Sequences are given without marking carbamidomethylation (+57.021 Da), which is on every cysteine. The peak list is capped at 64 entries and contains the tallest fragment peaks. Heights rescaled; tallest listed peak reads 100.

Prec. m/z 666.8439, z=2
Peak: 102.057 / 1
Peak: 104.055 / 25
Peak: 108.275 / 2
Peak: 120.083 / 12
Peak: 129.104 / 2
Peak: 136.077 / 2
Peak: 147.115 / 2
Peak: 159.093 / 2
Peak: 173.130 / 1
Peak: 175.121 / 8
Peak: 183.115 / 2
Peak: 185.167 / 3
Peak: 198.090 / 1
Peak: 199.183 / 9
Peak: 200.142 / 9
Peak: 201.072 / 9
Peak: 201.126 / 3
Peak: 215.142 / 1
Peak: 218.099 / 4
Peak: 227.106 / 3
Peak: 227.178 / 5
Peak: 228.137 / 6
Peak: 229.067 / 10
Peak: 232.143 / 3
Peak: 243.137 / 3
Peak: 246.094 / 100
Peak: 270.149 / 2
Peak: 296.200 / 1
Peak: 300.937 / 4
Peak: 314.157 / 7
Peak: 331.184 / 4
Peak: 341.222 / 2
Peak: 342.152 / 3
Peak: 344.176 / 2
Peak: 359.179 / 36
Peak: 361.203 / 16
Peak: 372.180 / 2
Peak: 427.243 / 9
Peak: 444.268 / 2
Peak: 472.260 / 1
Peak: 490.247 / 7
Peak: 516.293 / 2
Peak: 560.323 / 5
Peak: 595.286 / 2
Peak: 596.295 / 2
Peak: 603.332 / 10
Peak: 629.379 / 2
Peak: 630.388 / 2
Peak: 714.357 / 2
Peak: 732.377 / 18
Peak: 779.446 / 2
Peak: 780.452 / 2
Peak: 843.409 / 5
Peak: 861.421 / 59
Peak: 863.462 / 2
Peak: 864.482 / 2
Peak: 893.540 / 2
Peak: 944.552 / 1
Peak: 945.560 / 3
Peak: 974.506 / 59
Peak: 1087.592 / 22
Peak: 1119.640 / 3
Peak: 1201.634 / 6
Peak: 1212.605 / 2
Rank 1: MNIIEELEWR
Match probability: 0.99
Mods: none
Molecular formula: C59H93N15O18S
Calculated monoisotopic mass: 1331.6544 Da
Precursor mass error: +14.2 ppm
Explained intensity: 81%
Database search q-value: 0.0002
Neutral mass: 1331.673 Da
Stretches of unproven order: none
Peak annotations:
y1: 175.121
y2: 361.203
y3: 490.247
y4: 603.332
y5: 732.377
y6: 861.421
y7: 974.506
y8: 1087.592
y9: 1201.634
b2: 246.094
b3: 359.179
b4: 472.260
y2-NH3: 344.176
y6-H2O: 843.409
b2-NH3: 229.067
b3-NH3: 342.152
a2: 218.099
a3: 331.184
a4: 444.268
internal II-CO: 199.183
internal NI-CO: 200.142
internal IE-CO: 215.142
internal II: 227.178
internal NI: 228.137
internal IE: 243.137
internal NII: 341.222
internal IEE: 372.180
Imm-E: 102.057
Imm-M: 104.055
Imm-W: 159.093

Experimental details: Sample conditions: material: bacterial cells; medium: meat simulation medium; time: exponential growth phase. Proteins were digested with trypsin. Instrument = Q Exactive HF-X; fragmentation = HCD.